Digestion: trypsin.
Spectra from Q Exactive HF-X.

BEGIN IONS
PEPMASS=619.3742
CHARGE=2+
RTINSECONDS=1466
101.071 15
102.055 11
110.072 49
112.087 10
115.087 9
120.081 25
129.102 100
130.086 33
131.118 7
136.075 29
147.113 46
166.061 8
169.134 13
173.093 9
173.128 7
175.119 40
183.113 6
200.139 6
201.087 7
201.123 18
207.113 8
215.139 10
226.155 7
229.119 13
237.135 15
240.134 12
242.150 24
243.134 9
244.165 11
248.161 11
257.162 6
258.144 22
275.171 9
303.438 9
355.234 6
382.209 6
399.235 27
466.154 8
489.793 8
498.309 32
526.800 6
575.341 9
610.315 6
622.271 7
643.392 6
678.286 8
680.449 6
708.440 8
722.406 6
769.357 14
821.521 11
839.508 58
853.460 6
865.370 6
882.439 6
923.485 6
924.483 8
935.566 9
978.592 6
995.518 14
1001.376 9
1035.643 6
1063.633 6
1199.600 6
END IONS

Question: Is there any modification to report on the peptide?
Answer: No, none.

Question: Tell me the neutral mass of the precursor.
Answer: Subtract 1.00728 from the m/z and multiply the result by 2: 1236.734 Da.

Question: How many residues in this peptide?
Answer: Residues: 10.

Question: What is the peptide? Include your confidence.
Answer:
  LERPVILNQR (0.99)

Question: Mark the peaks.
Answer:
y1 +R	175.12
y5	643.39
y7 +PV	839.51
y8^2 +R	498.31
b2 +LE	243.13
b3 +R	399.24
b6 +PVI	708.44
b7 +L	821.52
b8 +N	935.57
b9 +Q	1063.63
y8-NH3	978.59
y8-NH3^2	489.79
b3-NH3	382.21
a2	215.14
a6	680.45
imm. Q	101.07
imm. E	102.06
imm. R-NH3	112.09

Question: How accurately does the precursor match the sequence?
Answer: Theoretical m/z 619.3724; mass error +2.9 ppm.